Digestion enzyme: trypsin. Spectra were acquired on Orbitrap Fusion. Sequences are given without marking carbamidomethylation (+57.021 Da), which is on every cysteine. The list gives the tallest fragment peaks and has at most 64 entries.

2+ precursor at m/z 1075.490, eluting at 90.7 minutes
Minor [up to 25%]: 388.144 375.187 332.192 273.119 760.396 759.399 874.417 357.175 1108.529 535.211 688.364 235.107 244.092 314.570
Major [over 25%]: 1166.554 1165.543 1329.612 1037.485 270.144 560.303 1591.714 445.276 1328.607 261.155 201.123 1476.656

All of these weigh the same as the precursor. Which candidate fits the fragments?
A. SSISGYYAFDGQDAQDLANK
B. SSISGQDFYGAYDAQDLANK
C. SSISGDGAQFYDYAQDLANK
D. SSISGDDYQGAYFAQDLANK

Candidate B: SSISGQDFYGAYDAQDLANK. Per candidate, the matched b and y ions number 8 for A, 12 for B, 8 for C and 7 for D.

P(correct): 99%
Explained peaks:
261.16,y2
332.19,y3
445.28,y4
560.30,y5
688.36,y6
759.40,y7
874.42,y8
1037.49,y9
1108.53,y10
1165.54,y11
1328.61,y12
375.19,b4
270.14,b3-H2O
357.18,b4-H2O
201.12,internal SI
235.11,internal AY
244.09,internal QD
273.12,internal SGQ
388.14,internal SGQD
1166.55,y11 isotope